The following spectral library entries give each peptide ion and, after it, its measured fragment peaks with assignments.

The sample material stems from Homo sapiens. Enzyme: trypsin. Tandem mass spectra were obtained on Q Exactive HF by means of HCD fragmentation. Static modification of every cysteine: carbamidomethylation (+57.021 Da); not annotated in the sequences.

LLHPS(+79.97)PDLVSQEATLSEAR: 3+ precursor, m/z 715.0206
1. 2081.629 [181]
2. 1442.799 [107]
3. 1230.979 [443]
4. 1140.551 [178]
5. 1121.539 [176] [b10-H2O]
6. 1091.530 [269] [y10]
7. 1052.517 [692] [b9]
8. 1004.504 [153] [y9]
9. 987.473 [198] [y9-NH3]
10. 954.541 [286] [b9-H3PO4]
11. 953.450 [785] [b8]
12. 942.407 [149]
13. 902.427 [475]
14. 894.378 [112]
15. 893.423 [228]
16. 888.421 [152]
17. 876.441 [630] [y8]
18. 869.032 [126]
19. 858.434 [287] [y8-H2O]
20. 840.367 [232] [b7]
21. 819.374 [108]
22. 798.506 [112]
23. 776.364 [124] [b14-NH3 2+]
24. 747.401 [932] [y7]
25. 729.391 [160] [y7-H2O]
26. 703.677 [120]
27. 699.330 [180]
28. 698.328 [119]
29. 683.005 [179]
30. 682.345 [215]
31. 676.364 [667] [y6]
32. 626.009 [124]
33. 577.989 [111]
34. 575.315 [442] [y5]
35. 526.763 [139] [b9 2+]
36. 493.749 [267] [y9-H2O 2+]
37. 462.231 [584] [y4]
38. 423.189 [127]
39. 406.749 [103]
40. 396.721 [134]
41. 396.041 [102]
42. 375.198 [158] [y3]
43. 364.235 [286] [b3]
44. 348.070 [131]
45. 345.141 [285] [int. SQE]
46. 328.114 [123]
47. 317.521 [111]
48. 302.864 [540]
49. 284.124 [117]
50. 278.607 [110]
51. 260.197 [449]
52. 252.422 [117]
53. 246.156 [358] [y2]
54. 242.186 [293]
55. 240.663 [125]
56. 216.098 [583] [int. SQ]
57. 201.124 [298] [int. LS]
58. 175.119 [166] [y1]
59. 173.785 [116]
60. 147.113 [312]
61. 130.087 [210]
62. 130.065 [144]
63. 129.103 [999]
64. 110.072 [289] [Imm-H]
P(correct): 99%